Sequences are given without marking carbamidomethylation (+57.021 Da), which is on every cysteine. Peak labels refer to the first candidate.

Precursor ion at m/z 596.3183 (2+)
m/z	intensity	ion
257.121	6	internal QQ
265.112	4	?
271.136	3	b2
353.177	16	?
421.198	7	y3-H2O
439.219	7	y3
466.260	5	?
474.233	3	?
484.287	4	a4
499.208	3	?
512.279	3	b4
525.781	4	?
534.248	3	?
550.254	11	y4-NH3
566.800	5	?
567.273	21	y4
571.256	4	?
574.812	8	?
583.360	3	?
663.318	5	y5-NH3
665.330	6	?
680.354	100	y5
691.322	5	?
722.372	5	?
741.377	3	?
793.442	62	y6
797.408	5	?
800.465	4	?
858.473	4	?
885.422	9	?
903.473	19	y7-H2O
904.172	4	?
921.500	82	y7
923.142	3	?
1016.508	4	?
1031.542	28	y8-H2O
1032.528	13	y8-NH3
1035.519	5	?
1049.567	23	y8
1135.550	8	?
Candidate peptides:
- [Carbamyl]-VQQILQEYK (fairly confident, 85%)
- anything else (doubtful, 15%)
Formula: C53H86N14O17
Calculated mass: 1190.6295 Da
Mass error: -6.3 ppm
Matched intensity: 76%
Bond coverage: 6 of 8
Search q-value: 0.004
Protein: ATP synthase subunit beta (PDIGIT_LOCUS4140, A0A9W4U8R2)
Neutral mass: 1190.622 Da
Residues the ladder does not order: E7-K9

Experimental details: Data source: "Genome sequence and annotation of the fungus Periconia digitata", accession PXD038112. Organism(s): Periconia digitata. Sample details: strain: Y3 (CNCM I-4278); material: mycelium. The digest was prepared with trypsin. Tandem mass spectra were obtained on timsTOF Pro.